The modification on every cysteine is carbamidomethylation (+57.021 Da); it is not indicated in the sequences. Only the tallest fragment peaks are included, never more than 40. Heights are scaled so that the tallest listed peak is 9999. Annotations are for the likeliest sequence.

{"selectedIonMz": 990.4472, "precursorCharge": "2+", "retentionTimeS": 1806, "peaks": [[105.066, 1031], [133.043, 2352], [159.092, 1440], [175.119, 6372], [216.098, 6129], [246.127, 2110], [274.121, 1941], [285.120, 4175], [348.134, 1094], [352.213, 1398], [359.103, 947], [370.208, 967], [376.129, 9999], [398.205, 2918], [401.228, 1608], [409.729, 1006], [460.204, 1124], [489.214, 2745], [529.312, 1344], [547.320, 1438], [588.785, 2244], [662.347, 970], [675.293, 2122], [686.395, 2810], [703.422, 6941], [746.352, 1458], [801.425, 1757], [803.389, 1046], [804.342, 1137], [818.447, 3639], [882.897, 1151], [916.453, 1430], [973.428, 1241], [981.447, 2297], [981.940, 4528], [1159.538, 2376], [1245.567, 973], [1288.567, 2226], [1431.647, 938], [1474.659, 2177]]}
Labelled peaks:
175.119  y1 +R
703.422  y6
818.447  y7 +D
588.785  y10^2 +NED
746.352  y12^2 +WE
882.897  y14^2 +CL
216.098  b2 +SQ
376.129  b3 +C
489.214  b4 +L
675.293  b5 +W
804.342  b6 +E
401.228  y3-NH3
686.395  y6-NH3
801.425  y7-NH3
916.453  y8-NH3
1159.538  y10-NH3
1288.567  y11-NH3
1474.659  y12-NH3
359.103  b3-NH3
348.134  a3
981.447  precursor-H2O^2
981.940  precursor-NH3^2
246.127  int CL-CO
274.121  int CL
460.204  int CLW
133.043  immonium C(cam)
159.092  immonium W
Best match: SQCLWENEDDTAISRR
Probability: 99%
Monoisotopic mass: 1978.8803 Da | Matched intensity: 80% | Order taken from the database: S1-Q2, N7-D9, T11-R15

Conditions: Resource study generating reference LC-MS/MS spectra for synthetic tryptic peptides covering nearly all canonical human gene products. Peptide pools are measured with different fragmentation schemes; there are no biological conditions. Sample details: run type: standard. The spectra were recorded with HCD fragmentation. The sample consists of synthetic peptides.